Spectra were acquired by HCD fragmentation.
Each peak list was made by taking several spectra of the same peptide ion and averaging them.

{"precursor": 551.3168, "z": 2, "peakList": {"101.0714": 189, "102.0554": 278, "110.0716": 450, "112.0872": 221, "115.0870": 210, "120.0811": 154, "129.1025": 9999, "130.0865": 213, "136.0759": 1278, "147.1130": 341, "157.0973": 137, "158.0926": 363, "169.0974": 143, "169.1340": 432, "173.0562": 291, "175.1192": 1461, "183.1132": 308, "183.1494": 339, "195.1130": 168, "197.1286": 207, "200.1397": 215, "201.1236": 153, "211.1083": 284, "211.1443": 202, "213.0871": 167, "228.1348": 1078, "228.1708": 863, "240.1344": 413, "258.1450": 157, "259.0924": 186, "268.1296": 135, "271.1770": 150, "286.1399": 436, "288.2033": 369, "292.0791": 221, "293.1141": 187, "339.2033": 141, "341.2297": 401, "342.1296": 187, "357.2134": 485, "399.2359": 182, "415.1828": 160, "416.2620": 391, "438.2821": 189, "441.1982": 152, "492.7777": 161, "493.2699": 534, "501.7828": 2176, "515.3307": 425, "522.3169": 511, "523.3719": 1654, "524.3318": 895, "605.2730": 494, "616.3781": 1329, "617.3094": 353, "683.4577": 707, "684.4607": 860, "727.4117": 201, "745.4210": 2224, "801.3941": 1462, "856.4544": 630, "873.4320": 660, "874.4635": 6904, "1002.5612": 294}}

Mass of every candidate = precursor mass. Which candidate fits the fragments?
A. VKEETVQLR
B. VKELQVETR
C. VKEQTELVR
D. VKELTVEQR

Candidate A: VKEETVQLR.

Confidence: 99%
Peak assignments: 175.1192 y1, 288.2033 y2, 416.2620 y3, 515.3307 y4, 616.3781 y5, 745.4210 y6, 874.4635 y7, 1002.5612 y8, 501.7828 y8++, 228.1708 b2, 357.2134 b3, 158.0926 y1-NH3, 271.1770 y2-NH3, 399.2359 y3-NH3, 727.4117 y6-H2O, 856.4544 y7-H2O, 492.7777 y8-H2O++, 493.2699 y8-NH3++, 211.1443 b2-NH3, 339.2033 b3-H2O, 183.1132 internal TV-H2O, 200.1397 internal VQ-CO, 201.1236 internal TV, 228.1348 internal VQ, 240.1344 internal KE-H2O, 258.1450 internal KE, 259.0924 internal EE, 101.0714 Q immonium, 102.0554 E immonium, 112.0872 R-NH3 immonium